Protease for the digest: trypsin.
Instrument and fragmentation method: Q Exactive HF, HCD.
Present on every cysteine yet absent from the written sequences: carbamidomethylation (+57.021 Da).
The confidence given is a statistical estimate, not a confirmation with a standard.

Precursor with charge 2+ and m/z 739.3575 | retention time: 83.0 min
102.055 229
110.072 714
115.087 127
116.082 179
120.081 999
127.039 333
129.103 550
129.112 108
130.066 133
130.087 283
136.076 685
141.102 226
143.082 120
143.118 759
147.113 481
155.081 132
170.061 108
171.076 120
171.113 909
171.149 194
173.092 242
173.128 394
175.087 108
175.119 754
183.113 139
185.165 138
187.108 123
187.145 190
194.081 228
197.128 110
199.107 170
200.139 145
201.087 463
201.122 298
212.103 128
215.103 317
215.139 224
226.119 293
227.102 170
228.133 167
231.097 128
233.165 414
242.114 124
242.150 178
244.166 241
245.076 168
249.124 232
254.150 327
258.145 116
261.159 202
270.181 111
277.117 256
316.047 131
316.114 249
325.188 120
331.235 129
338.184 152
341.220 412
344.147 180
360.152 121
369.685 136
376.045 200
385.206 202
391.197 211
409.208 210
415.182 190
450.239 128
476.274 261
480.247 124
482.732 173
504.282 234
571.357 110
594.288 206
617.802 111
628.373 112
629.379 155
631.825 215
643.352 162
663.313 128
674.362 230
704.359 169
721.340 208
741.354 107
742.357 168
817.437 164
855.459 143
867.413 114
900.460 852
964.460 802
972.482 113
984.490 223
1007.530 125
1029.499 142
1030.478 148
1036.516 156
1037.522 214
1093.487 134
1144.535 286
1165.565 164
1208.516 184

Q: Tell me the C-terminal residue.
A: It is arginine (R).

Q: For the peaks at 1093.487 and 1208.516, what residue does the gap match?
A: The gap comes to 115.029. The residue that fits is aspartate (D), residue mass 115.027.

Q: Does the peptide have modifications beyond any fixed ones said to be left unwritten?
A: Yes; oxidation on M10.

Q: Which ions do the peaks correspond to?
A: y1 at 175.12; y6 2+ at 369.69; y7 at 867.41; y8 at 964.46; y8 2+ at 482.73; y9 at 1093.49; y10 at 1208.52; b2 at 171.11; b3 at 270.18; b4 at 385.21; y6-CH4SO at 674.36; y6-NH3 at 721.34; y8-CH4SO at 900.46; y9-CH4SO at 1029.50; y10-CH4SO at 1144.54; a2 at 143.12; internal VDE at 344.15; E immonium at 102.06; F immonium at 120.08; R immonium at 129.11

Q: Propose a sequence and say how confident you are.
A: AVVDEPEPTM[+15.9949]FAR (almost certain, 98%)

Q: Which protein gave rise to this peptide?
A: THO complex subunit 2 (CELE_T21B10.3, Q22624, Caenorhabditis elegans), residues 164 to 176.